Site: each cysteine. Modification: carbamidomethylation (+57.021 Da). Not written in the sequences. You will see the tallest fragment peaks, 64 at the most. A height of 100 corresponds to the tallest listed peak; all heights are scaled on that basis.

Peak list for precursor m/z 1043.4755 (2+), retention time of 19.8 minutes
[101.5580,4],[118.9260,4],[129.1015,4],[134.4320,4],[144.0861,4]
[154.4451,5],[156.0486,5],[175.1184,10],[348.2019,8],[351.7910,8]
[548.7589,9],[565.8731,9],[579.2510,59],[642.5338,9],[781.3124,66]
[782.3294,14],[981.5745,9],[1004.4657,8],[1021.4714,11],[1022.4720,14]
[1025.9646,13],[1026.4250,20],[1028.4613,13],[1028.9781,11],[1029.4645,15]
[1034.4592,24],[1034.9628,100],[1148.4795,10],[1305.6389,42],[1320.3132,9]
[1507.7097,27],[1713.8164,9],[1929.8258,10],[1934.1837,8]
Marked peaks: y1 (175.1184) | b5 (579.2510) | b7 (781.3124) | b10 (1026.4250) | parent-H2O^2 (1034.4592) | parent-NH3^2 (1034.9628) | y14 (1305.6389) | y16 (1507.7097) | y20 (1929.8258)
Match: RYSGDSDSSASSAQSGPLGTR (90%)
Elemental formula: C82H132N28O36
Theoretical neutral mass: 2084.9359 Da
Cleavages seen: 5 of 20
Neutral mass: 2084.936 Da
Stretches of unproven order: Y2-D5, S6-D7, S8-A10, S11-T20

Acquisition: Experimental condition: run type: standard. Note that fragmentation was by HCD. Material: synthetic peptides.